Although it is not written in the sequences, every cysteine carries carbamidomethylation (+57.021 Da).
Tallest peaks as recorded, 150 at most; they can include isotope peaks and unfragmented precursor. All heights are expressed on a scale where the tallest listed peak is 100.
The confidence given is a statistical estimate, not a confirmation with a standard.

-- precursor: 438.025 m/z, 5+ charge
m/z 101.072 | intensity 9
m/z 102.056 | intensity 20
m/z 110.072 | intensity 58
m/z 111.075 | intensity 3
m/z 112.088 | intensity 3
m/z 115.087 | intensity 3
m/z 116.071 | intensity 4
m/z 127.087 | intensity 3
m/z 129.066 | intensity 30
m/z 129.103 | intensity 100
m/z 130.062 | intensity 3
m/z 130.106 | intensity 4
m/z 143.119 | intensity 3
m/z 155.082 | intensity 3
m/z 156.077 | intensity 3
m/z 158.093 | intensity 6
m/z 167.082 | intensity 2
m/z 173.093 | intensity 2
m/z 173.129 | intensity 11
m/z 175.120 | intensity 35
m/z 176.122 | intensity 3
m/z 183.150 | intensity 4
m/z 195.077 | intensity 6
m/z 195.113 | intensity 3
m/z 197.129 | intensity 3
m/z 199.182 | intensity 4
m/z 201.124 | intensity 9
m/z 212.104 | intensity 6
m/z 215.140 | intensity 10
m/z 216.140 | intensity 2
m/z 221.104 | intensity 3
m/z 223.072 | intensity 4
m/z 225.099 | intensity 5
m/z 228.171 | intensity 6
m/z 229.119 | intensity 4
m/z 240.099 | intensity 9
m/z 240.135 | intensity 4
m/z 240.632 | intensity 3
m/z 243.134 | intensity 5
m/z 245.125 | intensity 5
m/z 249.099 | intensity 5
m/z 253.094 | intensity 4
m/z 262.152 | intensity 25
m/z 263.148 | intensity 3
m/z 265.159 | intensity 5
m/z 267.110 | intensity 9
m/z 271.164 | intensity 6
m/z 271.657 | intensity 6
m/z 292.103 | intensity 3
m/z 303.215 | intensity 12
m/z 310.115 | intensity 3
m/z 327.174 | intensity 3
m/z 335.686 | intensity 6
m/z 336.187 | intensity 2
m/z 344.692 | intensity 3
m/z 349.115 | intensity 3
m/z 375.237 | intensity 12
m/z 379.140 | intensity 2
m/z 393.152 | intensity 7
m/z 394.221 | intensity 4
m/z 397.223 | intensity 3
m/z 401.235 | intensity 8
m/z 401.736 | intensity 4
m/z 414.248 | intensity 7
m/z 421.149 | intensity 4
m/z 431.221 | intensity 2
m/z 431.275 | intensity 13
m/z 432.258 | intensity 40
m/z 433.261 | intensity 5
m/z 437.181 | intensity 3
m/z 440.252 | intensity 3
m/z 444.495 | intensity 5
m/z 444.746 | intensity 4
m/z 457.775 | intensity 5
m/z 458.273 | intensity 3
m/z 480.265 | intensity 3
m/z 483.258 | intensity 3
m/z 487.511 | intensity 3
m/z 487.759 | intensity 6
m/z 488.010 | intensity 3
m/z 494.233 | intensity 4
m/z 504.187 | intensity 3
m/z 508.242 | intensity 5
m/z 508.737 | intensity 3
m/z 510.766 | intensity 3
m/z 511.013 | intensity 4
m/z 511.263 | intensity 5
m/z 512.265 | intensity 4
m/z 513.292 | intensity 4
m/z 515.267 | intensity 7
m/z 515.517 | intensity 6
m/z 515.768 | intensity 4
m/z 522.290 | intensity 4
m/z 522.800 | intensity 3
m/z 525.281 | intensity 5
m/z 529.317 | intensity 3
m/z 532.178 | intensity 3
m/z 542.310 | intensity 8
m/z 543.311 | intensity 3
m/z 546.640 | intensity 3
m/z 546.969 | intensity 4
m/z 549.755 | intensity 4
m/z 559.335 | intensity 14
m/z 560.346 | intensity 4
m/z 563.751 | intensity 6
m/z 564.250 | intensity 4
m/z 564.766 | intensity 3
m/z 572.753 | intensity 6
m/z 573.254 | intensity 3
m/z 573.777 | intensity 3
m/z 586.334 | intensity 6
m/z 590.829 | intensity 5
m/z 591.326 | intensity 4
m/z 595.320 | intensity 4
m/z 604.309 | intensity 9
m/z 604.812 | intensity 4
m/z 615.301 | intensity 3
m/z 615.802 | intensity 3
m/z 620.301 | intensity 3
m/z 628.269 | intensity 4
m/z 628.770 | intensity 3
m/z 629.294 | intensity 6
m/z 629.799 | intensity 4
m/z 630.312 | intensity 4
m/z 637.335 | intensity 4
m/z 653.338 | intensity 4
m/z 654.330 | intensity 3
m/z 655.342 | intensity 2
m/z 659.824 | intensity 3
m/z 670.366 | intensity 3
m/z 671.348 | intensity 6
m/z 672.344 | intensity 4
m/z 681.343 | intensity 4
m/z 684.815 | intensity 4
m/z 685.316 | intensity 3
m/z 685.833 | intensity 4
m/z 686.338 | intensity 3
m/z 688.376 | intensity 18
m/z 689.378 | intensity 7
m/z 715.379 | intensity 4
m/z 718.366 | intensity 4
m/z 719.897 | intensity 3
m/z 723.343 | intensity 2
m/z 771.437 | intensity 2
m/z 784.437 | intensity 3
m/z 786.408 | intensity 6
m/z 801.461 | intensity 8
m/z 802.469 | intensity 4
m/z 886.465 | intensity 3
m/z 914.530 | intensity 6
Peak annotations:
101.072 → imm. Q
102.056 → imm. E
110.072 → imm. H
111.075 → imm. H isotope
112.088 → imm. R-NH3
158.093 → y1-NH3
175.120 → y1
176.122 → y1 isotope
212.104 → a2
216.140 → y3++
223.072 → b2-NH3
240.099 → b2
271.657 → y4-NH3++
303.215 → y2
310.115 → int. GDH
335.686 → y5-H2O++
336.187 → y5-H2O++ isotope
344.692 → y5++
394.221 → y9+++
401.235 → y6++
401.736 → y6++ isotope
414.248 → y3-NH3
431.275 → y3
457.775 → y7++
458.273 → y7++ isotope
513.292 → y8-H2O++
532.178 → b5-NH3
542.310 → y4-NH3
543.311 → y4-NH3 isotope
546.640 → y13+++
546.969 → y13+++ isotope
559.335 → y4
563.751 → b10-NH3++
564.250 → b10-NH3++ isotope
590.829 → y9++
591.326 → y9++ isotope
628.269 → b11-NH3++
628.770 → b11-NH3++ isotope
670.366 → y5-H2O
671.348 → y5-NH3
684.815 → b12-NH3++
685.316 → b12-NH3++ isotope
688.376 → y5
689.378 → y5 isotope
784.437 → y6-NH3
801.461 → y6
802.469 → y6 isotope
Sequence: [Gln->pyro-Glu]-QQGDHSLKEHELLEQQKR
How sure: 99%
Molecular formula: C92H148N30O32
Measured neutral mass: 2185.089 Da

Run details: Sample: Homo sapiens. The protein sample was treated with trypsin for digestion. The peptide ions were fragmented by HCD.